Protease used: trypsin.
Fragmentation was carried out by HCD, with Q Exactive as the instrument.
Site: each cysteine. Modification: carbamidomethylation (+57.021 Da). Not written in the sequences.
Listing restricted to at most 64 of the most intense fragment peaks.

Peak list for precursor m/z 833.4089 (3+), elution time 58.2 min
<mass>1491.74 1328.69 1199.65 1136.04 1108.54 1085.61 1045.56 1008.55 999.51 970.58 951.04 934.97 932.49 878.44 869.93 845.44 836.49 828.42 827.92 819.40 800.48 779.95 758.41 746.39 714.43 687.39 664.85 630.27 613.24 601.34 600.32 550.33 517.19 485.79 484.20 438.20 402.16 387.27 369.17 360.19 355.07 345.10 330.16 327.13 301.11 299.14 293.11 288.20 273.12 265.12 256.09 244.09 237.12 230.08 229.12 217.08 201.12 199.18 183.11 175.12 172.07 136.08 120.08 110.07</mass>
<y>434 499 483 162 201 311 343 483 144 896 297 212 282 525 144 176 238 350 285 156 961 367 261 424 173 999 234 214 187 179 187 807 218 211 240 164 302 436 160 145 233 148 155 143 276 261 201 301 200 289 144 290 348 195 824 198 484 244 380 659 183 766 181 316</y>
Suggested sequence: IDTGNELTYYENDGILHYVIR
Estimated probability: 99%
Modified residues: none; Formula: C112H168N28O37; Mass error: -3.1 ppm; Backbone bonds with an ion: 17 of 20; Precursor neutral mass: 2497.205 Da; Order taken from the database: I1-D2, G4-N5, G14-I15
Assignments: 175.12 is y1 +R, 288.20 is y2 +I, 387.27 is y3 +V, 550.33 is y4 +Y, 687.39 is y5 +H, 800.48 is y6 +L, 970.58 is y8 +GI, 485.79 is y8++, 1085.61 is y9 +D, 1199.65 is y10 +N, 600.32 is y10++, 1328.69 is y11 +E, 664.85 is y11++, 1491.74 is y12 +Y, 746.39 is y12++, 827.92 is y13++ +Y, 878.44 is y14++ +T, 934.97 is y15++ +L, 999.51 is y16++ +E, 229.12 is b2 +ID, 330.16 is b3 +T, 630.27 is b6 +GNE, 819.40 is y13-NH3++, 869.93 is y14-NH3++, 369.17 is b4-H2O, 484.20 is b5-NH3, 613.24 is b6-NH3, 201.12 is a2, 172.07 is int(GN), 217.08 is int(DT), 230.08 is int(ND), 237.12 is int(TY-CO), 244.09 is int(NE), 265.12 is int(TY), 273.12 is int(TGN), 293.11 is int(YE), 299.14 is int(YY-CO), 301.11 is int(GNE), 327.13 is int(YY), 402.16 is int(TGNE), 110.07 is imm H, 136.08 is imm Y, 828.42 is y13++ M+1